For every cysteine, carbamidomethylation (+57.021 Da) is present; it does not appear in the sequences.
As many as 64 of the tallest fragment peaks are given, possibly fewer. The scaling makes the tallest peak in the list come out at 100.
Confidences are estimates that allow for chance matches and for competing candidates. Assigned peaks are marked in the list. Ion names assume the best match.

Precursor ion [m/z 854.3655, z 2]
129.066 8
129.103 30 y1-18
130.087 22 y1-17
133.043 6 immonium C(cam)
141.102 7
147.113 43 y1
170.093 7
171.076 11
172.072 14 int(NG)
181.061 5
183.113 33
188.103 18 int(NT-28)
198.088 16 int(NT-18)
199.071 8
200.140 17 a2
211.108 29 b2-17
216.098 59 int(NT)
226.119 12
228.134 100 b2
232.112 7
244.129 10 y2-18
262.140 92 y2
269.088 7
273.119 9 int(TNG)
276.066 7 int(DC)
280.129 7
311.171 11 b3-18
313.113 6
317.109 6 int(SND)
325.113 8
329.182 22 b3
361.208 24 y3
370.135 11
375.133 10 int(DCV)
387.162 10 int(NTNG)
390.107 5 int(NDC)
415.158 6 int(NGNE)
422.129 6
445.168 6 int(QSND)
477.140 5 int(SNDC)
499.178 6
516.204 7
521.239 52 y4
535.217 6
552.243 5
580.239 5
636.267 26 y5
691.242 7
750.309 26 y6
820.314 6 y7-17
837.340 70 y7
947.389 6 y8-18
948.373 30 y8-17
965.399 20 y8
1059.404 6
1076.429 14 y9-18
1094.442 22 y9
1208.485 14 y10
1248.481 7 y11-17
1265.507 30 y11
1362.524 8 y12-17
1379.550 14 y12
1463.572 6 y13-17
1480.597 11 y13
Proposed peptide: INTNGNEQSNDCVDK - almost certain, 99%
Molecular formula: C65H106N22O30S; Calculated monoisotopic mass: 1706.7166 Da; Precursor error: -0.1 ppm; Explained intensity: 84%; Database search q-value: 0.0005; Neutral mass: 1706.716 Da

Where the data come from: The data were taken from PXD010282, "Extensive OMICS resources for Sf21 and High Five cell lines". The study's record names Spodoptera frugiperda and Trichoplusia ni. The sample: strain: Sf21; material: cells; extract: tryptic peptides, high pH reversed-phase prefractionated; method: MaxQuant Andromeda peak list, HCD FTMS. The digest was prepared with trypsin. Note that fragments of known charge are reported as if singly charged.